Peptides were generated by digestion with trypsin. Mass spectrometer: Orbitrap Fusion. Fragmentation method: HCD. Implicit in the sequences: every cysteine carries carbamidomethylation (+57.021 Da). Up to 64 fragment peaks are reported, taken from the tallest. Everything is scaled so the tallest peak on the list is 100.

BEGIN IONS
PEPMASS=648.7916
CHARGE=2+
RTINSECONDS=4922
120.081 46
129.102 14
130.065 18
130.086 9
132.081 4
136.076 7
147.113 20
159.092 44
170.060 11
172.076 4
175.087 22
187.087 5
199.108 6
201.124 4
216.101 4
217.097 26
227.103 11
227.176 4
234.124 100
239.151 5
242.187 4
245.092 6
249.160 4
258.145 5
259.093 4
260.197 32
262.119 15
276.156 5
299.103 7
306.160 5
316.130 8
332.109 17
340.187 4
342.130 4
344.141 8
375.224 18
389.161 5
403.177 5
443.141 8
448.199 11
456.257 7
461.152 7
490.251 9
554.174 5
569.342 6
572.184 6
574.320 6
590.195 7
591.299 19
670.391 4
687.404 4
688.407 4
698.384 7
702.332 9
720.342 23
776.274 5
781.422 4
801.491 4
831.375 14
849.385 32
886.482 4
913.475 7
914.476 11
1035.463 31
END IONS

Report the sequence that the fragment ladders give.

In neutral form, the 2+ precursor at m/z 648.7916 has a mass of 1295.569 Da.

y series, C-terminal residue first, counted from water plus a proton (19.018):
y1 147.113: +128.095 = K
y2 260.197: +113.084 = L/I
y3 375.224: +115.027 = D
y4 490.251: +115.027 = D
y5 591.299: +101.048 = T
y6 720.342: +129.043 = E
y7 849.385: +129.043 = E
y8 1035.463: +186.078 = W
From the final y ion to the full peptide (MH+): 261.11 = a gap that could be F + N

b series, read from the N-terminus, starting from a proton (1.007):
b2 262.119: +261.112 = a gap that could be F + N
b3 448.199: +186.080 = W

Together the steps give (261.112 Da)WEETDDLK, with each open stretch written as its mass. Read L as L or I.

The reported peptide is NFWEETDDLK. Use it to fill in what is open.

261.112: NF, 261.111 by calculation
Its calculated mass is 1295.567 Da, and the precursor gives 1295.569.

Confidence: almost certain, 99%
Identified fragments: y(1) 147.113, y(2) 260.197, y(3) 375.224, y(4) 490.251, y(5) 591.299, y(6) 720.342, y(7) 849.385, y(8) 1035.463, b(2) 262.119, b(3) 448.199, y(1)-H2O 129.102, y(1)-NH3 130.086, y(2)-H2O 242.187, y(6)-H2O 702.332, y(7)-H2O 831.375, b(2)-NH3 245.092, a(2) 234.124, EE internal 259.093, WE internal 316.130, TDD internal 332.109, ETDD internal 461.152, Imm-F 120.081, Imm-W 159.092